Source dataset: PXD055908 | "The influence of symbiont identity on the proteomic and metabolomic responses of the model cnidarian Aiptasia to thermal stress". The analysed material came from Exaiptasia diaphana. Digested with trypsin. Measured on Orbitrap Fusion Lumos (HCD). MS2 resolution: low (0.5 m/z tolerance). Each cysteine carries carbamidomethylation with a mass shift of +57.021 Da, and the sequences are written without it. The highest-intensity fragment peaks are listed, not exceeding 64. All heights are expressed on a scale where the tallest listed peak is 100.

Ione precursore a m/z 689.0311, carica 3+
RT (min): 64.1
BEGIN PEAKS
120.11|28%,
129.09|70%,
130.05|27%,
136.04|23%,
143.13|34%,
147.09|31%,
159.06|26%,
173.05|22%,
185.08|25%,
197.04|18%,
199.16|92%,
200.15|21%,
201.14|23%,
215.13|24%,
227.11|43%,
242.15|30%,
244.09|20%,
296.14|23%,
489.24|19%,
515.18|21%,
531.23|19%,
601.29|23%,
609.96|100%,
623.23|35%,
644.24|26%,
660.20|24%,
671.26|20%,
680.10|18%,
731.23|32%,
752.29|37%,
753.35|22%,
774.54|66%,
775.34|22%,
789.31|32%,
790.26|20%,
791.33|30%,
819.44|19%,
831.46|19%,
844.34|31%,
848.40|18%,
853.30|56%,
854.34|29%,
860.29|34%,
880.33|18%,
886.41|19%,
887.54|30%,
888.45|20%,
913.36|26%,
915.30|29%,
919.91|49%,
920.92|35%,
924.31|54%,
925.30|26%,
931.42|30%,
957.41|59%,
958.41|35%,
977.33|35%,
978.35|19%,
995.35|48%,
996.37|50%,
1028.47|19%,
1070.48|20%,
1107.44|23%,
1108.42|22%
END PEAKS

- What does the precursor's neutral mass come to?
  M = (m/z − 1.00728) × 3 = 2064.071 Da.

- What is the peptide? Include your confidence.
  LLSLTDKDALAATEEM[Oxidation]SIK 0.99

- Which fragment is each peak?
  199.16: a2, 129.09: y1-H2O, 957.41: b9, 853.30: y7, 924.31: y8, 919.91: y17²⁺, 995.35: y9, 227.11: b2, 752.29: y6, 958.41: b9 iso1, 623.23: y5, 860.29: b16²⁺, 147.09: y1, 242.15: y2-H2O, 854.34: y7 iso1, 925.30: y8 iso1, 296.14: b3-H2O, 1070.48: b10, 489.24: y9-H2O²⁺, 886.41: b8

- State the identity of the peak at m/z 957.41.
  What appears at m/z 957.41 is b9, namely the first 9 residues (LLSLTDKDA), charge 1+.